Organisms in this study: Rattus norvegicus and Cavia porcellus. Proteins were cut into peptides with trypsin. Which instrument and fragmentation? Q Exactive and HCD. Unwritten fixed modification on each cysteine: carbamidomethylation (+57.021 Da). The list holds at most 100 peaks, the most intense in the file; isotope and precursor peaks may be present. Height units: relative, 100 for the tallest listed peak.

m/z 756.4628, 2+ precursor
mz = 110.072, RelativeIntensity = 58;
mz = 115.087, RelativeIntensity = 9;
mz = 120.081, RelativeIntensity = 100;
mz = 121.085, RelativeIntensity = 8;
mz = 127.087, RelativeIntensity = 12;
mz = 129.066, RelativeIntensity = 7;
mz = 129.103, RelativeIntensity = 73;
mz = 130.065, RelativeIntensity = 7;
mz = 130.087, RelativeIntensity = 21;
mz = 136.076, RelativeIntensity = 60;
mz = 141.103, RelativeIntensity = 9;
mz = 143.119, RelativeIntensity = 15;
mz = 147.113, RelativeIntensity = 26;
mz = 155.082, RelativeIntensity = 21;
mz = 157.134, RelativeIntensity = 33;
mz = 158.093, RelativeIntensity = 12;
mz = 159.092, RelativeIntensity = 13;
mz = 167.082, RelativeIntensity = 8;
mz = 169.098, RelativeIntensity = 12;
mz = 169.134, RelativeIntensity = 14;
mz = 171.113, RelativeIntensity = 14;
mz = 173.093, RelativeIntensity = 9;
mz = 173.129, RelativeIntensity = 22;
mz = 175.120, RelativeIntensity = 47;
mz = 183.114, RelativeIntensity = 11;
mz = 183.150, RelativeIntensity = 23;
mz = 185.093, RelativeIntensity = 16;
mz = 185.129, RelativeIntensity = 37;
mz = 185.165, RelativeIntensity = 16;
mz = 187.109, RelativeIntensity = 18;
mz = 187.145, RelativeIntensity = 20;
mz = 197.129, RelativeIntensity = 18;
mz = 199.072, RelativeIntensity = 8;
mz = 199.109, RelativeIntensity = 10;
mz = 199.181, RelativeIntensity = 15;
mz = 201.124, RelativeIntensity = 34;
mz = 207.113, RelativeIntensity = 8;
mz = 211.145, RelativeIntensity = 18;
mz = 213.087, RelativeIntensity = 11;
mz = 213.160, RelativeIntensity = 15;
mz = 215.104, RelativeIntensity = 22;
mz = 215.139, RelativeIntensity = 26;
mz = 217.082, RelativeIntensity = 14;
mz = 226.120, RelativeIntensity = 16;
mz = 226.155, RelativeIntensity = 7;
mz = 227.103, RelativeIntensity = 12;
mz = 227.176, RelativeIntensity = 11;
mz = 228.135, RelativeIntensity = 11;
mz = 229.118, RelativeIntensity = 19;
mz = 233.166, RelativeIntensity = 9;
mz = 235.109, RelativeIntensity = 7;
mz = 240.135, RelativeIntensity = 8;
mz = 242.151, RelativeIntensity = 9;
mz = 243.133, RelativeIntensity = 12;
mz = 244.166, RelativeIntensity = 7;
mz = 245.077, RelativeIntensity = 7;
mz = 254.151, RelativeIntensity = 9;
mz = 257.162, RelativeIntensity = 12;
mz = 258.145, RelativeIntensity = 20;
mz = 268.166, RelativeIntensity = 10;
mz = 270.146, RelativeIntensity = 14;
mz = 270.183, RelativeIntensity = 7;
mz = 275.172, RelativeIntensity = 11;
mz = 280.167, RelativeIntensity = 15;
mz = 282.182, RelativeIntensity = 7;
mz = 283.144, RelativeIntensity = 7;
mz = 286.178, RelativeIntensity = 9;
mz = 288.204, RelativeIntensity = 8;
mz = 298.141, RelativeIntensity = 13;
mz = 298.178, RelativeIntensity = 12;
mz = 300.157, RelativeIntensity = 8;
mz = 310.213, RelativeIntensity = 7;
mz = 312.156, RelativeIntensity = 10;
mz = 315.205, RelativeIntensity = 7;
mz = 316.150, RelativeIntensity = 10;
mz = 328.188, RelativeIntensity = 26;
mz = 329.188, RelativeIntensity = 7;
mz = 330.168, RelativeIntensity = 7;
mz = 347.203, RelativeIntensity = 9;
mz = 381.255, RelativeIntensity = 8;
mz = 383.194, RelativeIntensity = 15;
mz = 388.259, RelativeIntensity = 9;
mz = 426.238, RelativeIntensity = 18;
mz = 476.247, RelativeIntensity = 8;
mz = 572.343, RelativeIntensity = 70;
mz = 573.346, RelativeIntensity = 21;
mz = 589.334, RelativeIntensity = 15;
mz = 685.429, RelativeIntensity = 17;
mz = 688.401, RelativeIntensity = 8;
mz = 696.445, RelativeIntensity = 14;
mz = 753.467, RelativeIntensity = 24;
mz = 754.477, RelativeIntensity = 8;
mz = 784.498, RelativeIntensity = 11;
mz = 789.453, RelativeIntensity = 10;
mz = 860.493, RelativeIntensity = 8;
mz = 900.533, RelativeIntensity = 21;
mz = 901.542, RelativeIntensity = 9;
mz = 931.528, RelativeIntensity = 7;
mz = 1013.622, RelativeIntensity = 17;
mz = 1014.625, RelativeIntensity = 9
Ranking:
- VDILTSVVLPSLQK (very strong)
Modified residues: none; Precursor error: +9.3 ppm; Cleavages seen: 8 of 13; Protein: Acyl-coenzyme A oxidase (ACOX2, H0V8F5); Residues: 298-311; Species: Cavia porcellus
Peak assignments: 129.10 -> y1-H2O, 130.09 -> y1-NH3, 147.11 -> y1, 187.11 -> a2, 215.10 -> b2, 257.16 -> y2-H2O, 258.15 -> y2-NH3, 275.17 -> y2, 328.19 -> b3, 388.26 -> y3, 572.34 -> y5, 573.35 -> y5 13C, 685.43 -> y6, 784.50 -> y7